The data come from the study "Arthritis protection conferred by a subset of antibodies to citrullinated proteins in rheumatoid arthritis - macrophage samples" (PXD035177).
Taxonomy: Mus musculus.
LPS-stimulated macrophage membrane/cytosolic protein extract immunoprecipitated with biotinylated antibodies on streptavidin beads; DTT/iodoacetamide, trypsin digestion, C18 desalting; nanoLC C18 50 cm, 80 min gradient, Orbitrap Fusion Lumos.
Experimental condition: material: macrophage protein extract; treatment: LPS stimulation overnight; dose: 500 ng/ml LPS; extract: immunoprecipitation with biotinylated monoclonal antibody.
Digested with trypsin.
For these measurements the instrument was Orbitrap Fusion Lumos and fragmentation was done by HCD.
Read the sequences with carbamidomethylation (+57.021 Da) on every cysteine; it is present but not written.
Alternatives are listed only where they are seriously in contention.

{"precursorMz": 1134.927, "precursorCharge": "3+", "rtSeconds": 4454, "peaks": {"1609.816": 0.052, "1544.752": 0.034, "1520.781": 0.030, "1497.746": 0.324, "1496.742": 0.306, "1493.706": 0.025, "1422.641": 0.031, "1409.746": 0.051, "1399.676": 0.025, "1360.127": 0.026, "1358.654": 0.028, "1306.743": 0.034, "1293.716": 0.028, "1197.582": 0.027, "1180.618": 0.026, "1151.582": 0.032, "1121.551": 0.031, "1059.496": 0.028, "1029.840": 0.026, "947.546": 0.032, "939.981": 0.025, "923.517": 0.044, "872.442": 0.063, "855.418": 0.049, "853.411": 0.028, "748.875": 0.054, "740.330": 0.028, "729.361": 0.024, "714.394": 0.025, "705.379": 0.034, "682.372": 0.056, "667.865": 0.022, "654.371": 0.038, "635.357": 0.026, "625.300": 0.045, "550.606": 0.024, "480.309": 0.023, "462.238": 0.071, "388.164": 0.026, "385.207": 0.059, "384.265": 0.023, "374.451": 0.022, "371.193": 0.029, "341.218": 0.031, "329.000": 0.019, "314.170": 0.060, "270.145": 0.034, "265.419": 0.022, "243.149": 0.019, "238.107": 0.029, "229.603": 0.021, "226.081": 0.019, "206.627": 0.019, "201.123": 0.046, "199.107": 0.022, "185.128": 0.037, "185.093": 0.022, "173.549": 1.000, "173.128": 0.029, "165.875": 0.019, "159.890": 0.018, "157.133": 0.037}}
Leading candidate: ALEAPSIQIQELCLNIIPTFANLIDYPSMK
Confidence: 99%
Runners-up: none in contention
Bonds covered: 13 of 29; Residues the ladder does not order: A1-L2, P5-I7, Q8-I9, Q10-E11, L12-I16, P18-F20, A21-L23, P27-K30
What each peak is: 157.133: a2 | 185.128: b2 | 314.170: b3 | 341.218: LNI internal | 371.193: IQE internal | 385.207: b4 | 388.164: CLN internal | 462.238: y4 | 625.300: y5 | 682.372: b7 | 740.330: y6 | 748.875: y13^2 | 853.411: y7 | 923.517: b9 | 1151.582: y10 | 1180.618: b11 | 1496.742: y13 | 1497.746: y13 M+1 | 1609.816: y14